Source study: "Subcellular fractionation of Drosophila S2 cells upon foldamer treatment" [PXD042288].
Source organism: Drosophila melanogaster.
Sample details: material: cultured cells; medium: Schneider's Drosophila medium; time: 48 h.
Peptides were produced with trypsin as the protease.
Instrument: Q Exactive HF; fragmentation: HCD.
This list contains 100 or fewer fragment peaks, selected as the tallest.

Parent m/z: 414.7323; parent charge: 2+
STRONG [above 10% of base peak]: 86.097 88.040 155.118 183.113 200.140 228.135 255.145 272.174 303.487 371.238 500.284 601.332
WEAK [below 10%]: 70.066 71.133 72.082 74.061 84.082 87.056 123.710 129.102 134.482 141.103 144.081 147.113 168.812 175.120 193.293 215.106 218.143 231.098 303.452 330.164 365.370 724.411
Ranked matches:
1) NITEVPR [very strong, 99%]
Modifications: none
Elemental formula: C35H61N11O12
Intensity explained: 72%
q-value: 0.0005
Stretches of unproven order: N1-I2
Fragment assignments: P immonium (70.066) | V immonium (72.082) | T immonium (74.061) | L/I immonium (86.097) | a1 (87.056) | y1 (175.120) | a2 (200.140) | b2 (228.135) | TE internal (231.098) | y2-NH3 (255.145) | y2 (272.174) | y3 (371.238) | y4 (500.284) | y5 (601.332)